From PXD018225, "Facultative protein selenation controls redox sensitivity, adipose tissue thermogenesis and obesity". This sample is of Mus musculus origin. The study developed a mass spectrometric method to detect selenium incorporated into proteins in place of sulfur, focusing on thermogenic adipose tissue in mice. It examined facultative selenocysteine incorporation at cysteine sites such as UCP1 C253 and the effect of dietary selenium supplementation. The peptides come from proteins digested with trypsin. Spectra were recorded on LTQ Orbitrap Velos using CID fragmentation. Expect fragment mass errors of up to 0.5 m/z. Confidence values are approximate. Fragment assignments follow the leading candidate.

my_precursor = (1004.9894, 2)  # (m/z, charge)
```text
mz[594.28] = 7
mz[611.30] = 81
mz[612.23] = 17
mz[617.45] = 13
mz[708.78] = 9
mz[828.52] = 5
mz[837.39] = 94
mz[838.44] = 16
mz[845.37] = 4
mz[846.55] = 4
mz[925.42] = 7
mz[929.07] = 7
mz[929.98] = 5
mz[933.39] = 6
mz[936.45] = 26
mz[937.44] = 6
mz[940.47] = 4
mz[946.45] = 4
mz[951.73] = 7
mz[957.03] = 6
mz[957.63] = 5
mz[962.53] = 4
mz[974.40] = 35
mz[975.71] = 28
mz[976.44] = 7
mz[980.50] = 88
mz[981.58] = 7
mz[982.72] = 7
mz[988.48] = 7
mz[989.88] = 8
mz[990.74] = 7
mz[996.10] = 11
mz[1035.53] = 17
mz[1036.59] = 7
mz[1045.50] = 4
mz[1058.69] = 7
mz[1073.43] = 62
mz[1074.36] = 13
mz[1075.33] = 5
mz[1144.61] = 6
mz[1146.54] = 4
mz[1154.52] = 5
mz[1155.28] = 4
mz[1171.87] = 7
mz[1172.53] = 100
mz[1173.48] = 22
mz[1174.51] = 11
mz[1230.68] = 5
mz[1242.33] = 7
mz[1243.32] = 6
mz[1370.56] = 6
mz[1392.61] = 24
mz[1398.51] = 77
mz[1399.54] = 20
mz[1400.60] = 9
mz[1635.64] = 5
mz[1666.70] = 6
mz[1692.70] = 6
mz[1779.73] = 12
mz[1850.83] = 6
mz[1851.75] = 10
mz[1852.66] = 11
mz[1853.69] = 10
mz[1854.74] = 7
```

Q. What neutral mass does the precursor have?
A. Subtract 1.00728 from the m/z and multiply the result by 2: 2007.964 Da.

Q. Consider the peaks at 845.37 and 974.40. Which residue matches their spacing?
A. The gap comes to 129.03. The residue that fits is glutamate (E), residue mass 129.04.

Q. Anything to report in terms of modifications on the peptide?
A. Yes, specifically a TMT 6/10/11-plex tag on the N-terminus and N-ethylmaleimide on C6.

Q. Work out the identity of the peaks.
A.
y_6+: 611.30
y_8+: 837.39
y_9+: 936.45
y_10+: 1035.53
y_12+: 1392.61
y_15+: 1635.64
y_16+: 1692.70
b_5+: 617.45
b_6+: 845.37
b_7+: 974.40
b_8+: 1073.43
b_9+: 1172.53
b_11+: 1398.51
b_14+: 1666.70
y_6-NH3+: 594.28
y_11-H2O+: 1146.54
b_9-H2O+: 1154.52
a_7+: 946.45
a_8+: 1045.50
a_9+: 1144.61
a_11+: 1370.56
precursor-H2O++: 996.10
y_6+ isotope: 612.23
y_8+ isotope: 838.44
y_9+ isotope: 937.44
y_10+ isotope: 1036.59
b_8+ isotope: 1074.36
b_9+ isotope: 1173.48
b_11+ isotope: 1399.54

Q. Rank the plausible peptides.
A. [TMT6plex]-SGGGEC[Nethylmaleimide]EVVPEPGNPAR (99%)

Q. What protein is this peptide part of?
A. Protein mono-ADP-ribosyltransferase PARP14 (Parp14, Q2EMV9), residues 37 to 53.

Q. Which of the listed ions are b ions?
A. b5, b6, b7, b8, b9, b11 and b14.

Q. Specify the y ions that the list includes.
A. y6, y8, y9, y10, y12, y15 and y16.

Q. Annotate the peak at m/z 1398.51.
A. m/z 1398.51 is due to b_11+, that is, the first 11 residues (SGGGECEVVPE), charge 1+.